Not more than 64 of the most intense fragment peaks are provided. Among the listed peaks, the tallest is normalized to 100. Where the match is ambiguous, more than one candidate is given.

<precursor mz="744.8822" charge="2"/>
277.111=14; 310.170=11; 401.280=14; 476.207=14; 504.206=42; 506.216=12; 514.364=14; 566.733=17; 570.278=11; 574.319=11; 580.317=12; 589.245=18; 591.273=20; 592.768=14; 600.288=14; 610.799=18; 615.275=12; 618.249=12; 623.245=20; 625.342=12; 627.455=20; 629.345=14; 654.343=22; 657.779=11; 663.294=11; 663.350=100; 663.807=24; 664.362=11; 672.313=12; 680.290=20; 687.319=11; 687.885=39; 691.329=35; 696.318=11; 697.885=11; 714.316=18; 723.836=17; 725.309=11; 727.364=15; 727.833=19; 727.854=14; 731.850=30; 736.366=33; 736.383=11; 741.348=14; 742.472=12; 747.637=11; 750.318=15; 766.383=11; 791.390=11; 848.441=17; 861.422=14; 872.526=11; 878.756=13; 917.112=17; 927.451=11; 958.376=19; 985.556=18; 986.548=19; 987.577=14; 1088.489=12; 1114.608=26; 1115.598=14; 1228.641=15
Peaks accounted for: 401.28: y3 | 514.36: y4 | 627.46: y5 | 742.47: y6 | 985.56: y8 | 1114.61: y9 | 1228.64: y10 | 663.35: y11++ | 504.21: b4 | 618.25: b5 | 1088.49: b9 | 654.34: y11-H2O++ | 958.38: b8-NH3 | 476.21: a4 | 736.38: parent-NH3++
Match: YPNENEDILLLR
Est. probability: 99%
Mods: none; Elemental formula: C66H105N17O22; Calculated mass: 1487.7620 Da; Matched intensity: 31%; Bond coverage: 9 of 11; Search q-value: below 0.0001; Order not shown by the fragments: L10-R12

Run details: Recorded for this sample: organism: Macaca fascicularis; material: sperm. For digestion, trypsin was used. MS instrument: timsTOF Pro.